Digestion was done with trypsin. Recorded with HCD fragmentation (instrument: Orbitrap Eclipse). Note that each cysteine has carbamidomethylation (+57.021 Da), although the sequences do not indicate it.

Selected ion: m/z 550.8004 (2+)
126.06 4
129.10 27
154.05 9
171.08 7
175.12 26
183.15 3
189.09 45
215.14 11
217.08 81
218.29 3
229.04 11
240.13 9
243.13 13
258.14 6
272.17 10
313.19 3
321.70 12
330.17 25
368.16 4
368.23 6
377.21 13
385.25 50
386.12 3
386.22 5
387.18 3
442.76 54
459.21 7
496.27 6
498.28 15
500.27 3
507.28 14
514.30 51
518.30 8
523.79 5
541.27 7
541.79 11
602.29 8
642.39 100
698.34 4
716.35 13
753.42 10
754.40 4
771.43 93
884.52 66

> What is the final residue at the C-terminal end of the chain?
Arginine, i.e. R.

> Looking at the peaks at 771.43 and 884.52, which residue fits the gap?
The step is 113.09; leucine or isoleucine (L/I) has residue mass 113.08 and matches it.

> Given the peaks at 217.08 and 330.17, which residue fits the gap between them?
The match is leucine or isoleucine (L/I): gap 113.09, residue mass 113.08.

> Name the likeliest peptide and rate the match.
SELEKEPLR [confident]

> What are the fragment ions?
m/z 175.12: y1
m/z 385.25: y3
m/z 514.30: y4
m/z 642.39: y5
m/z 321.70: y5++
m/z 771.43: y6
m/z 386.22: y6++
m/z 884.52: y7
m/z 442.76: y7++
m/z 507.28: y8++
m/z 217.08: b2
m/z 330.17: b3
m/z 459.21: b4
m/z 716.35: b6
m/z 368.23: y3-NH3
m/z 313.19: y5-NH3++
m/z 753.42: y6-H2O
m/z 754.40: y6-NH3
m/z 377.21: y6-H2O++
m/z 498.28: y8-H2O++
m/z 189.09: a2
m/z 541.79: p-H2O++
m/z 215.14: internal EL-CO
m/z 240.13: internal EK-H2O
m/z 243.13: internal EL
m/z 258.14: internal EK
m/z 500.27: internal ELEK

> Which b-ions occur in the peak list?
b2, b3, b4 and b6.

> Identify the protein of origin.
Pleckstrin homology domain-containing family A member 1 (PLEKHA1, Q9HB21), residues 225 to 233.

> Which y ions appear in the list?
y1, y3, y4, y5, y6, y7 and y8.

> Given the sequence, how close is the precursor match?
Theoretical m/z 550.8009; mass error -1.0 ppm.